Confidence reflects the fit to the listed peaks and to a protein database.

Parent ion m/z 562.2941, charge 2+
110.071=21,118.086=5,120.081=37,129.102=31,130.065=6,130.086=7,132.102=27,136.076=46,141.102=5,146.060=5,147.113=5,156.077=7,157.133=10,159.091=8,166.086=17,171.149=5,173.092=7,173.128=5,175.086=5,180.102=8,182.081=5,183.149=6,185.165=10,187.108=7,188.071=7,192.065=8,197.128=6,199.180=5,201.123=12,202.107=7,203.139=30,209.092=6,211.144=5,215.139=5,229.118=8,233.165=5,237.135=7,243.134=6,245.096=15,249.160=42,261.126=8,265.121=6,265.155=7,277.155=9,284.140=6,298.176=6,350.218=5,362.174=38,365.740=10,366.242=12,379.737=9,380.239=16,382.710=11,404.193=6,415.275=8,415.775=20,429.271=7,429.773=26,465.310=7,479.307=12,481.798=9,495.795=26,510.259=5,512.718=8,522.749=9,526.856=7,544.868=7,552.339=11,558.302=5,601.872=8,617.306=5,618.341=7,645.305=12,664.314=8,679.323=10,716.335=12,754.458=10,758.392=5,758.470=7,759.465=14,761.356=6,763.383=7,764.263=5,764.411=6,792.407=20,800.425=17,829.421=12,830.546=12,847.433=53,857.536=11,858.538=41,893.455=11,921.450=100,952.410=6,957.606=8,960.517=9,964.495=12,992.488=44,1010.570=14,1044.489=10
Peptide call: YIMRDLEAL
Confidence: 98%
Modified residues: none; Matched intensity: 33%; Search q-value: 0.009; Protein: Phosphoglucomutase-like protein 5 (PGM5, Q15124); Position in protein: 445-453; Protein's organism: Homo sapiens; Observed mass: 1122.574 Da; Order not fixed by the main ion series: M3-D5
Fragment ions: 132.10 y1+, 203.14 y2+, 847.43 y7+, 960.52 y8+, 277.16 b2+, 679.32 b5+, 792.41 b6+, 921.45 b7+, 992.49 b8+, 829.42 y7-H2O+, 249.16 a2+, 764.41 a6+, 893.46 a7+, 964.50 a8+, 136.08 immonium Y

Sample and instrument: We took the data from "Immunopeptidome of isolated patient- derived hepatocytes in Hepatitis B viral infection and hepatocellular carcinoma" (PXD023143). The sample originates from Homo sapiens. Sample conditions: extract: HLA-I bound peptides (immunoprecipitation). The workflow contained no protease digestion step. The spectra come from Orbitrap Fusion Lumos, and fragmentation was by HCD.